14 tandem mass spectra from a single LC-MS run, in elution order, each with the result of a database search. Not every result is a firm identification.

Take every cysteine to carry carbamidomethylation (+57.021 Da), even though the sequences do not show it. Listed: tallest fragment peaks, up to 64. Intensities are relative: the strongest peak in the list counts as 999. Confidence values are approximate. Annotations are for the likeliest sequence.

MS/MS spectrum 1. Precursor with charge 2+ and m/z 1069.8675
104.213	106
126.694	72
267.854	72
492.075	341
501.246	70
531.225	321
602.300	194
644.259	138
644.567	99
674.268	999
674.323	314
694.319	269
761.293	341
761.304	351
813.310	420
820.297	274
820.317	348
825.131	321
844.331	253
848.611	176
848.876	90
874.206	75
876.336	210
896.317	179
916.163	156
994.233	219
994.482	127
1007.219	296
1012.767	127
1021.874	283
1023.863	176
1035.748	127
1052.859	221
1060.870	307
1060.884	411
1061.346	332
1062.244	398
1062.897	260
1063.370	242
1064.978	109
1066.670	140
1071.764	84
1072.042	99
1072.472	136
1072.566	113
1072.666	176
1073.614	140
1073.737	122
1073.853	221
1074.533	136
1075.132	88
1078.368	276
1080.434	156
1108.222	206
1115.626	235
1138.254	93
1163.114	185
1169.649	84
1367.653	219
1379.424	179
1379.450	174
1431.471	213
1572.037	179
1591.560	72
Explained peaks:
ion	m/z
y4	674.268
y5	761.293
y7	1061.346
y12	1591.560
b7	820.297
b9	1078.368
p-H2O++	1060.870
ID: WCNSGSQEEGY[Phospho]SQY[Phospho]QR
Conf.: more likely than not
Competing matches: WCNSGSQEEGYS[Phospho]QY[Phospho]QR, less likely
The peaks do not settle the modification site.
Protein: THO complex subunit 7 (THOC7, Q6I9Y2); Protein's organism: Homo sapiens

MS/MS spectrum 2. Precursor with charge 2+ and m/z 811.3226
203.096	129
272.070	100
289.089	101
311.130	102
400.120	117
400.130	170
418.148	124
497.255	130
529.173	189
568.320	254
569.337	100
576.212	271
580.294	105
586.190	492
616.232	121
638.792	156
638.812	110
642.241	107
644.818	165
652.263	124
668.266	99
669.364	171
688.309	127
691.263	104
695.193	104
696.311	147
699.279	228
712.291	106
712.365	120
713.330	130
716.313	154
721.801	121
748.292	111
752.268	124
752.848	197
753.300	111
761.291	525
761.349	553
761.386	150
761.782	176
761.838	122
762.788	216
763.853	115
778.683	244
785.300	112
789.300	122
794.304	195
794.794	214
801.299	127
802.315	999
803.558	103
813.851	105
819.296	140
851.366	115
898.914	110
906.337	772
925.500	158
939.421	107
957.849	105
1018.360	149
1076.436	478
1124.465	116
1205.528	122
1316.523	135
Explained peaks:
ion	m/z
y2	418.148
y4	576.212
y6	819.296
y7	906.337
y9	1076.436
b6	716.313
y6-H2O	801.299
y11-NH3	1316.523
b2-NH3	272.070
b3-NH3	400.130
b4-NH3	529.173
b5-NH3	586.190
b6-NH3	699.279
a6	688.309
p-H2O++	802.315
ID: QCQEGLSENSAY[Phospho]R
Conf.: highly likely
Competing matches: nothing close
Bond coverage: 5 of 12; Protein: YY1-associated protein 1 (YY1AP1, Q9H869); Protein's organism: Homo sapiens

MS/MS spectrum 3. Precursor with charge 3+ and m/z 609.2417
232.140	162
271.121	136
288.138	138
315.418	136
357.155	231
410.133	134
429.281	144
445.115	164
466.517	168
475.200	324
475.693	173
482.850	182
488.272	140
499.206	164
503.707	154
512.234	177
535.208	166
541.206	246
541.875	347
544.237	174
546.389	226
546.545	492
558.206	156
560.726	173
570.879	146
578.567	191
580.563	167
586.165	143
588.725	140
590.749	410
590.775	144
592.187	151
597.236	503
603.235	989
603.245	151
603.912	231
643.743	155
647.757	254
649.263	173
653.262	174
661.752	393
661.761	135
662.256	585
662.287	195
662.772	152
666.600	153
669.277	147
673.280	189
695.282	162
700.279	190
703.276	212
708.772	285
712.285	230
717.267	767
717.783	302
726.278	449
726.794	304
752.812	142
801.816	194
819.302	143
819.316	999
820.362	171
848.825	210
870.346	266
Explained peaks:
ion	m/z
y8++	475.200
y10++	597.236
y11++	661.752
y12++	726.278
y13++	819.316
y13+++	546.545
y10-NH3++	588.725
y12-H2O++	717.267
b3-H2O	357.155
p-H2O+++	603.235
int(SGY[Phospho]G)	445.115
y11++ iso1	662.256
ID: STWEEEDSGY[Phospho]GSSRR
Conf.: highly likely
Competing matches: nothing close
Bond coverage: 5 of 14; Protein: Pre-mRNA-splicing factor ATP-dependent RNA helicase PRP16 (DHX38, Q92620); Protein's organism: Homo sapiens

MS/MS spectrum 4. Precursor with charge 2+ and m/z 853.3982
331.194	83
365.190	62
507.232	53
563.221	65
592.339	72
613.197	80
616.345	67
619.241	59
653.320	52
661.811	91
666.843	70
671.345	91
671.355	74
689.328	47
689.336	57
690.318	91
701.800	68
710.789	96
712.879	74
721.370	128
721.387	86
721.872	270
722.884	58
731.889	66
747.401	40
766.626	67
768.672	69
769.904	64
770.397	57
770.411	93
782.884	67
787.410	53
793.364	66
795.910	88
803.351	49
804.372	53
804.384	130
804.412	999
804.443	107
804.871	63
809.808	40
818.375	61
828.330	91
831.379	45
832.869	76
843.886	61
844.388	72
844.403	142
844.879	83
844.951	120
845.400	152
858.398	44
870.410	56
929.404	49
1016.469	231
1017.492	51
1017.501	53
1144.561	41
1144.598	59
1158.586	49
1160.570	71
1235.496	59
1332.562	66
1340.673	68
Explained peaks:
ion	m/z
y3	331.194
y6	689.328
y7	818.375
y9	1016.469
y10	1144.561
y12	1340.673
y13++	721.370
y14++	769.904
b6	690.318
b6-H3PO4	592.339
b8-H2O	870.410
p-H3PO4++	804.412
p-H2O++	844.388
p-NH3++	844.879
y14++ iso1	770.411
ID: S[Phospho]PTPVKPTEPCTPSK
Conf.: almost certain
Competing matches: nothing close
Bond coverage: 8 of 14; Protein: BCL-6 corepressor-like protein 1 (BCORL1, Q5H9F3); Protein's organism: Homo sapiens

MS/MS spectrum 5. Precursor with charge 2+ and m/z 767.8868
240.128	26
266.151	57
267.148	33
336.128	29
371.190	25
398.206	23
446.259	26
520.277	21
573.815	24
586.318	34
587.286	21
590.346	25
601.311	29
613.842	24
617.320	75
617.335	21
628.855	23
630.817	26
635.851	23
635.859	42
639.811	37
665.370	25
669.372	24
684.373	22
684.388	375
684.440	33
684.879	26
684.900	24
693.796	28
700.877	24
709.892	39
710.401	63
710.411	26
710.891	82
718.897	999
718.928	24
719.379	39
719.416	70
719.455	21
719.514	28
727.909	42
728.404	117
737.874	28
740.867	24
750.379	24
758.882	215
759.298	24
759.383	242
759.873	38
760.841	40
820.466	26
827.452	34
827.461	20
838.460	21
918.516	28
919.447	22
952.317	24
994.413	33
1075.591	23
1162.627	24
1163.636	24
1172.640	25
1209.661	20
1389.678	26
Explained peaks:
ion	m/z
y5	520.277
y6	617.320
y8	827.461
y11++	586.318
y12++	635.859
y13++	684.388
b11++	587.286
b3-H3PO4	266.151
b8-H3PO4	820.466
b11-H3PO4	1075.591
b12-H3PO4	1162.627
a3	336.128
p-H3PO4++	718.897
p-H2O++	758.882
p-NH3++	759.383
b12-H3PO4 iso1	1163.636
ID: S[Phospho]PVSTRPLPSASQK
Conf.: almost certain
Competing matches: nothing close
Bond coverage: 7 of 13; Protein: Protein LSM14 homolog A (LSM14A, Q8ND56); Protein's organism: Homo sapiens

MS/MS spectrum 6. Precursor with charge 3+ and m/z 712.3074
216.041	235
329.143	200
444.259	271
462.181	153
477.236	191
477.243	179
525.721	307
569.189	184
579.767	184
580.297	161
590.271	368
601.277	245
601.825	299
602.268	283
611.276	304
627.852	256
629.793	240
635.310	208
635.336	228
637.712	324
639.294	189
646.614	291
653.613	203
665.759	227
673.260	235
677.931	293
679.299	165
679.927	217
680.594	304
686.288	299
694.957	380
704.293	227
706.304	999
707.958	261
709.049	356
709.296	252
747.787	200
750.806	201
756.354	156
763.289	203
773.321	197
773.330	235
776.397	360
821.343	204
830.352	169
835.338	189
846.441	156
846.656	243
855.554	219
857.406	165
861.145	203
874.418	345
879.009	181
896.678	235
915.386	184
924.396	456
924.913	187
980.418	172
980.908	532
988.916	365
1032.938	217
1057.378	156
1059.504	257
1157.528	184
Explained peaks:
ion	m/z
y5	477.243
y7	635.310
y10++	525.721
y14++	773.321
y17++	924.396
y18++	988.916
b5	462.181
b6	590.271
b13++	750.806
b19++	980.908
y17-H2O++	915.386
y18-NH3++	980.418
b15-NH3++	821.343
p-H2O+++	706.304
imm. Y(ph)	216.041
ID: ASESSKPWPDATY[Phospho]GTGSASR
Conf.: highly likely
Competing matches: nothing close
Bond coverage: 8 of 19; Protein: Thyroid hormone receptor-associated protein 3 (THRAP3, Q9Y2W1); Protein's organism: Homo sapiens

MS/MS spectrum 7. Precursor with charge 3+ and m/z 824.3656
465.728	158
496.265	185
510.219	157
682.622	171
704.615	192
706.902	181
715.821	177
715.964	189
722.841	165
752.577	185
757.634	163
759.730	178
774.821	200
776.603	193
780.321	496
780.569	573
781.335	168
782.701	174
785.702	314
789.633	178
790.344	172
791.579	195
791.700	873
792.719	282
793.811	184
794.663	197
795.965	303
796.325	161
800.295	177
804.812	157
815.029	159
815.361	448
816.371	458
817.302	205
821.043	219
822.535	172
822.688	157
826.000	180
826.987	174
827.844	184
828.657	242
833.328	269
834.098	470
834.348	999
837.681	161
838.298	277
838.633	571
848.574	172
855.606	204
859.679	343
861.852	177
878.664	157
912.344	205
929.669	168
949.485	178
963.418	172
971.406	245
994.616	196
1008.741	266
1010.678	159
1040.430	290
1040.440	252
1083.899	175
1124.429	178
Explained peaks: -
ID: no reliable match

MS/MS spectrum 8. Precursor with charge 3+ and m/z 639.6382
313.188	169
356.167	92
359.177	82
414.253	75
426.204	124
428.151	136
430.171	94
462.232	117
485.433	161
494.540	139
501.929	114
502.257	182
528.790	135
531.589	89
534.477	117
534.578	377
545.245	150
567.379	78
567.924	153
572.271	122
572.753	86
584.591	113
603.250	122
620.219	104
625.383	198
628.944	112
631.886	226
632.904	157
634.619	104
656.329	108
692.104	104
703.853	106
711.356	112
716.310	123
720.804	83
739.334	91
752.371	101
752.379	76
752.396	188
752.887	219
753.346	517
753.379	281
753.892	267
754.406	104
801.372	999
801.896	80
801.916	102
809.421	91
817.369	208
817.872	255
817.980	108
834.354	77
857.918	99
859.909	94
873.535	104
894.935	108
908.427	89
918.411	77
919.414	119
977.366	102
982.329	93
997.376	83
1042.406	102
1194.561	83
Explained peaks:
ion	m/z
y5	625.383
y5++	313.188
y14++	801.372
y14+++	534.578
y15++	857.918
y3-NH3	414.253
y13-H3PO4++	703.853
y14-H3PO4++	752.379
b12-H3PO4	1194.561
ID: MALPPQEDATAS[Phospho]PPRQK
Conf.: more likely than not
Competing matches: MALPPQEDAT[Phospho]ASPPRQK, less likely
The peaks do not settle the modification site.
Protein: Serine/arginine repetitive matrix protein 2 (SRRM2, Q9UQ35); Protein's organism: Homo sapiens

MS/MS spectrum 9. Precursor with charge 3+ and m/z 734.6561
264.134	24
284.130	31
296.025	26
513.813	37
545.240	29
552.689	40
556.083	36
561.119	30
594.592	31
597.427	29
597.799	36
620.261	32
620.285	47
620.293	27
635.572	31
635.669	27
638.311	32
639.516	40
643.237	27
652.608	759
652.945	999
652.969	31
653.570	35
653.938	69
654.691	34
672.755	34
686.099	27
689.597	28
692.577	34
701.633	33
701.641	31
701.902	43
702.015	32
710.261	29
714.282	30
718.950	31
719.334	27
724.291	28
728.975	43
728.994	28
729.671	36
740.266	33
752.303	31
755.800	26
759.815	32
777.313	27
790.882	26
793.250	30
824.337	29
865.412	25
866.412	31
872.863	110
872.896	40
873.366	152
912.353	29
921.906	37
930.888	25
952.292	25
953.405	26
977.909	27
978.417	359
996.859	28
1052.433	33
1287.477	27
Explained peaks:
ion	m/z
y7	865.412
y12++	759.815
y13++	824.337
y14++	872.863
y15+++	620.261
y16++	978.417
y16+++	652.608
y17+++	701.633
b11-H3PO4++	620.293
p-NH3+++	728.975
y16+++ iso1	652.945
y14++ iso1	873.366
ID: VFPNPESERNS[Phospho]PDVSYER
Conf.: more likely than not
Competing matches: VFPNPES[Phospho]ERNSPDVSYER, less likely
The peaks do not settle the modification site.
Protein: Zinc finger protein ZFPM2 (ZFPM2, Q8WW38); Protein's organism: Homo sapiens

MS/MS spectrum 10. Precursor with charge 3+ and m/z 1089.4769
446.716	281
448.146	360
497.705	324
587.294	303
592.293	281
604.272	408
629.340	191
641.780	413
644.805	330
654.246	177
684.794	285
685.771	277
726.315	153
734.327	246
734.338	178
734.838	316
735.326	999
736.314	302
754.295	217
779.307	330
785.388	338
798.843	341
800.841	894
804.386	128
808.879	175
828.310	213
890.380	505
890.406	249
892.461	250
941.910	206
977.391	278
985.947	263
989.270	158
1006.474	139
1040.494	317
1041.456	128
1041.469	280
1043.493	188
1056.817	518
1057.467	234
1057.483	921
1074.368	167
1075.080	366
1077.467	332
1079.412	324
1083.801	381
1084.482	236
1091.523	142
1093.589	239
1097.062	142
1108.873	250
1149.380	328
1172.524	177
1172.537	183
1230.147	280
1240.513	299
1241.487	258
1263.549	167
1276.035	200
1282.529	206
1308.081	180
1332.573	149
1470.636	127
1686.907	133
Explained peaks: -
ID: unassigned

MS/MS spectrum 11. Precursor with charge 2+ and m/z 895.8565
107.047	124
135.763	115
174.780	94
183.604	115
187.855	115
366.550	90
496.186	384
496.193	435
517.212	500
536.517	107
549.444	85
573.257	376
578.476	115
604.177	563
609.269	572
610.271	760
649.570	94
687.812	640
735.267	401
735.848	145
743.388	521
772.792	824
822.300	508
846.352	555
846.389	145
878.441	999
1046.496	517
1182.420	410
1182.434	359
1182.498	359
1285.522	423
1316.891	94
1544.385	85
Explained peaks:
ion	m/z
y5	735.267
y6	822.300
y9	1182.434
b4	496.186
b5	609.269
ID: TFCSLSCLSSY[Phospho]EEK
Conf.: highly likely
Competing matches: nothing close
Bond coverage: 4 of 13; Protein: Zinc finger MYM-type protein 1 (ZMYM1, Q5SVZ6); Protein's organism: Homo sapiens

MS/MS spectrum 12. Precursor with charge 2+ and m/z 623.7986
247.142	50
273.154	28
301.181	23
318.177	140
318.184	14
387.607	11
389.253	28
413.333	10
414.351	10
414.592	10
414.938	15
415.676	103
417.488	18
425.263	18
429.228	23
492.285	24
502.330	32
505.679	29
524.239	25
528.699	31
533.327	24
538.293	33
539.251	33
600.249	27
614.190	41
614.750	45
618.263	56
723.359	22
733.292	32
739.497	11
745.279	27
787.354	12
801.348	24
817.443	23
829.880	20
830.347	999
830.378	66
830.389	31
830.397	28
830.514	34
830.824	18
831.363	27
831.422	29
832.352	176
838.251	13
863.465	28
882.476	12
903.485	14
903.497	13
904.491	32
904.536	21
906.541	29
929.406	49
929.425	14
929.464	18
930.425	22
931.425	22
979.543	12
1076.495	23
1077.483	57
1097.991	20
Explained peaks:
ion	m/z
y4	618.263
y5	733.292
y6	830.347
y6++	415.676
y7	929.406
y8	1076.495
b3	318.184
y4-H2O	600.249
ID: AVFVPDIY[Phospho]SR
Conf.: highly likely
Competing matches: AVFVPDIYS[Phospho]R, less likely
The peaks do not settle the modification site.
Bond coverage: 5 of 9; Protein: E3 UFM1-protein ligase 1 (UFL1, O94874); Protein's organism: Homo sapiens

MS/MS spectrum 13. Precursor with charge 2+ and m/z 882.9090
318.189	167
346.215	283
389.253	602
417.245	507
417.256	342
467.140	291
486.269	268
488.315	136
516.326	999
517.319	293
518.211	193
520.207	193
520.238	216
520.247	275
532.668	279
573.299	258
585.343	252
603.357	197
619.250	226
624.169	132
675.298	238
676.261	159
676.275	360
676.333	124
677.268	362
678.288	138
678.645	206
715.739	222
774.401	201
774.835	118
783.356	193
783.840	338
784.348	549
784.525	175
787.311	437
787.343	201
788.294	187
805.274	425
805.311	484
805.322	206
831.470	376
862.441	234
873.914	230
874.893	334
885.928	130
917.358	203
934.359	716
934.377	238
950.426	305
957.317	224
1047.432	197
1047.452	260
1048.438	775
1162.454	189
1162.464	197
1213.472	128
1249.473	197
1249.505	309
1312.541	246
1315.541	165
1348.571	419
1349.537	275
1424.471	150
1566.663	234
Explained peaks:
ion	m/z
y3	518.211
y4	619.250
y5	676.275
y6	805.311
y7	934.359
y8	1047.432
y9	1162.464
y10	1249.505
y11	1348.571
y13	1566.663
y13++	783.840
b3	346.215
b4	417.245
b5	516.326
b6	603.357
b8	831.470
y6-H2O	787.311
y6-NH3	788.294
y13-H2O++	774.835
b6-H2O	585.343
a4	389.253
p-H2O++	873.914
y13++ iso1	784.348
ID: VVFAVSDLEEGTY[Phospho]QK
Conf.: almost certain
Competing matches: nothing close
Bond coverage: 11 of 14; Protein: Ganglioside-induced differentiation-associated protein 2 (GDAP2, Q9NXN4); Protein's organism: Homo sapiens

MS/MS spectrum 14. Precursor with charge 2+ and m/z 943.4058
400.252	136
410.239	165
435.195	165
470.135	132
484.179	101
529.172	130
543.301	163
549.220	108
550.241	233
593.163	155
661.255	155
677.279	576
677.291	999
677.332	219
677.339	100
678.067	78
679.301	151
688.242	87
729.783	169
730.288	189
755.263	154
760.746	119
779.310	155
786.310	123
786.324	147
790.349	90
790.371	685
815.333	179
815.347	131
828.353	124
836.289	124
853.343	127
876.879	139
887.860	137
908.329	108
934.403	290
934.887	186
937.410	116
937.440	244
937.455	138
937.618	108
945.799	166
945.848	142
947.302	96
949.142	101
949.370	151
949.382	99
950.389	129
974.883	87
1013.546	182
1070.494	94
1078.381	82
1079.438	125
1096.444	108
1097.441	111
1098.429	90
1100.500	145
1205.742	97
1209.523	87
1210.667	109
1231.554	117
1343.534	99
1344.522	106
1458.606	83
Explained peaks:
ion	m/z
y5	549.220
y6	677.279
y7	790.371
y8	937.440
y9	1100.500
y10	1343.534
y11++	729.783
y12++	779.310
b7	786.310
b8	949.370
b9	1096.444
b10	1209.523
b5-H2O	410.239
p-H2O++	934.403
p-NH3++	934.887
int(AVDY[Phospho])	529.172
y11++ iso1	730.288
b9 iso1	1097.441
ID: LGSAVDY[Phospho]YFIQDDGSR
Conf.: almost certain
Competing matches: nothing close
Bond coverage: 8 of 15; Protein: DNA polymerase epsilon catalytic subunit A (POLE, Q07864); Protein's organism: Homo sapiens

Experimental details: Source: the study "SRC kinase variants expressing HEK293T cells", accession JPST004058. The sample under study is from Homo sapiens. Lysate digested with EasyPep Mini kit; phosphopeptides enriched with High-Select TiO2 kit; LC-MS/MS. The sample: strain: HEK293T; material: cell lysate; extract: TiO2 phosphopeptide enrichment. The protein sample was treated with trypsin for digestion.